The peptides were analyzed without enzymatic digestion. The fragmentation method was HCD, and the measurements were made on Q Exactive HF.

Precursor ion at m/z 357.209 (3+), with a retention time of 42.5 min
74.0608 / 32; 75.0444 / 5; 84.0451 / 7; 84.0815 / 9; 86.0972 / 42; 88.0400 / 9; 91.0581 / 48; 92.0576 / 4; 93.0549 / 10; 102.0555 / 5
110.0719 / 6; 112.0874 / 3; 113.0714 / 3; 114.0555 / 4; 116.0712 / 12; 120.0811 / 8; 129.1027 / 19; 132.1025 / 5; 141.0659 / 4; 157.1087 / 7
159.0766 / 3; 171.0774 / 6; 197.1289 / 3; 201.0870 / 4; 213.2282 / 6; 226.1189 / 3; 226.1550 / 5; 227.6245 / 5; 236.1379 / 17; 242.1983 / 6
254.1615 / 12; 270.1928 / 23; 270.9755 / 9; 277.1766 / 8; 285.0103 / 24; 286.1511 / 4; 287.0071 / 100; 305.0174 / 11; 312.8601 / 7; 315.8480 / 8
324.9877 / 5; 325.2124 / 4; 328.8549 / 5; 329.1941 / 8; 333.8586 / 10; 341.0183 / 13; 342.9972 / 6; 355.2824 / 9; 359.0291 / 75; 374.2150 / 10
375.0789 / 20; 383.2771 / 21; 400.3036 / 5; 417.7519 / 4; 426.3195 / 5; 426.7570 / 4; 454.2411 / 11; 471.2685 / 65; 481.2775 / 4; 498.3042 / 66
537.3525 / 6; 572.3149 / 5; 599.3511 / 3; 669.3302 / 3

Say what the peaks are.
374.2150 y3 +RQA, 471.2685 y4 +P, 236.1379 y4^2, 572.3149 y5 +T, 270.1928 b2 +RL, 383.2771 b3 +L, 498.3042 b4 +D, 599.3511 b5 +T, 426.7570 b7^2 +PR, 201.0870 y2-NH3, 454.2411 y4-NH3, 227.6245 y4-NH3^2, 669.3302 y6-H2O, 481.2775 b4-NH3, 417.7519 b7-H2O^2, 242.1983 a2, 355.2824 a3, 74.0608 Imm-T, 84.0451 Imm-Q-NH3, 86.0972 Imm-L/I, 88.0400 Imm-D, 112.0874 Imm-R-NH3

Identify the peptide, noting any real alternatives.
RLLDTPRQA (0.99)

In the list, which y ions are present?
y3, y4 and y5.